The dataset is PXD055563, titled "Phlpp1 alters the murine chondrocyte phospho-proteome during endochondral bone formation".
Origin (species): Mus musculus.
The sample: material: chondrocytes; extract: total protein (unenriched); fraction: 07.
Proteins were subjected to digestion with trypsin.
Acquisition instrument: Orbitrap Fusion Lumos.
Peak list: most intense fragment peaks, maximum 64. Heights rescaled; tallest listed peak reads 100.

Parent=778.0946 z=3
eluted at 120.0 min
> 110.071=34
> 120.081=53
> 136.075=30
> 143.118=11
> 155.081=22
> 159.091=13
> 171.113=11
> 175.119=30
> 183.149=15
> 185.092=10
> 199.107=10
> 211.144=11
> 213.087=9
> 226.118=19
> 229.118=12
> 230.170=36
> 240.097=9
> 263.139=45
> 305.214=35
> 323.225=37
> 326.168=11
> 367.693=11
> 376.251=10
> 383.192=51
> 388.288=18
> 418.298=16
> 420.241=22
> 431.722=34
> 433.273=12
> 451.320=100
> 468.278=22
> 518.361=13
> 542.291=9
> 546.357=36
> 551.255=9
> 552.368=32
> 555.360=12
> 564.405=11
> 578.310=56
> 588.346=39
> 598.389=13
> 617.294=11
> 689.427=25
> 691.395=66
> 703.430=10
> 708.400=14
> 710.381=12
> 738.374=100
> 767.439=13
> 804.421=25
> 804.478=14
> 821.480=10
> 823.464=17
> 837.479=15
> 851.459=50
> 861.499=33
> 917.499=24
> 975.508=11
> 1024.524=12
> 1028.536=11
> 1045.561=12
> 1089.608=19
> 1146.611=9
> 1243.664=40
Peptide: (+304.21)-SADLLGLDPTQLTDALTQR
Confidence: almost certain, 99%
Modifications: a TMTpro tag on the N-terminus
Chemical formula: C94[13C]7H171N25[15N]2O35
Precursor error: +0.6 ppm
Intensity explained: 31%
Organism: Mus musculus
Order not fixed by the main ion series: S1-D3, L7-D8, T13-D14, A15-Q18
Identified fragments:
> 110.071=34 = none
> 120.081=53 = none
> 136.075=30 = none
> 143.118=11 = none
> 155.081=22 = none
> 159.091=13 = none
> 171.113=11 = none
> 175.119=30 = y1
> 183.149=15 = none
> 185.092=10 = none
> 199.107=10 = none
> 211.144=11 = none
> 213.087=9 = none
> 226.118=19 = none
> 229.118=12 = none
> 230.170=36 = none
> 240.097=9 = none
> 263.139=45 = none
> 305.214=35 = tag ion
> 323.225=37 = none
> 326.168=11 = internal LDP
> 367.693=11 = none
> 376.251=10 = none
> 383.192=51 = internal GLDP
> 388.288=18 = none
> 418.298=16 = none
> 420.241=22 = none
> 431.722=34 = none
> 433.273=12 = none
> 451.320=100 = none
> 468.278=22 = none
> 518.361=13 = none
> 542.291=9 = none
> 546.357=36 = none
> 551.255=9 = none
> 552.368=32 = none
> 555.360=12 = none
> 564.405=11 = none
> 578.310=56 = b3
> 588.346=39 = y5
> 598.389=13 = none
> 617.294=11 = none
> 689.427=25 = none
> 691.395=66 = b4
> 703.430=10 = none
> 708.400=14 = none
> 710.381=12 = none
> 738.374=100 = none
> 767.439=13 = none
> 804.421=25 = y7
> 804.478=14 = b5
> 821.480=10 = none
> 823.464=17 = none
> 837.479=15 = none
> 851.459=50 = none
> 861.499=33 = b6
> 917.499=24 = y8
> 975.508=11 = none
> 1024.524=12 = none
> 1028.536=11 = y9-NH3
> 1045.561=12 = y9
> 1089.608=19 = b8
> 1146.611=9 = y10
> 1243.664=40 = y11